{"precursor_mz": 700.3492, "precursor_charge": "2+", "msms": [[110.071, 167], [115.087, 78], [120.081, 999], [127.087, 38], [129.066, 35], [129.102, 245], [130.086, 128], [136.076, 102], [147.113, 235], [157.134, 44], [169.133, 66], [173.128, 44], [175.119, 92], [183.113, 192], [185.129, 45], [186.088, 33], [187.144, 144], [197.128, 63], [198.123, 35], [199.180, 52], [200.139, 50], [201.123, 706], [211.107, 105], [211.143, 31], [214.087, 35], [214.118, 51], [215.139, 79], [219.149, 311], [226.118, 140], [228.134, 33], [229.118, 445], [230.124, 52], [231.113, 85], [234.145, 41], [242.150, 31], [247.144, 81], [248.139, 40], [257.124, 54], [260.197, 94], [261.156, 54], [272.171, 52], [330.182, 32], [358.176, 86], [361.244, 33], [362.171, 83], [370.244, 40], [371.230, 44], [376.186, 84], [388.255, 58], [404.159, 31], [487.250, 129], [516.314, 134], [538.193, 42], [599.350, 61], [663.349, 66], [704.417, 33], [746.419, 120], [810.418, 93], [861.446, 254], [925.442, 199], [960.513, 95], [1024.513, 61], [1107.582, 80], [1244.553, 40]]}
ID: EVFVDFM[Oxidation]GAQIK (very strong)
Elemental formula: C64H98N14O19S
Error: -1.1 ppm
Share of listed intensity explained: 70%
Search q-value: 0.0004
Measured neutral mass: 1398.684 Da
Annotation: 120.08: immonium F, 201.12: a2, 229.12: b2, 219.15: internal-VF-CO, 861.45: y8-CH4SO, 129.10: y1-H2O, 147.11: y1, 925.44: y8, 516.31: y5, 130.09: y1-NH3, 746.42: y7-CH4SO, 211.11: b2-H2O, 960.51: y9-CH4SO, 260.20: y2, 810.42: y7, 358.18: b3-H2O, 376.19: b3, 362.17: internal-FVD, 247.14: internal-VF, 1107.58: y10-CH4SO, 663.35: y6, 599.35: y6-CH4SO, 1024.51: y9, 388.26: y3, 257.12: internal-GAQ, 230.12: b2+i, 371.23: y3-NH3, 370.24: y3-H2O, 129.07: internal-GA, 242.15: internal-QI, 404.16: internal-M[Oxidation]GAQ

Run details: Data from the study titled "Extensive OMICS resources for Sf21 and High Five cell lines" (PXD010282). The study covers Spodoptera frugiperda and Trichoplusia ni. Experimental condition: strain: Sf21; material: cells; extract: tryptic peptides, high pH reversed-phase prefractionated; method: MaxQuant Andromeda peak list, HCD FTMS. Proteolytic enzyme: trypsin. Peaks come from MaxQuant's processed lists, in which most multiply charged fragments are given as 1+.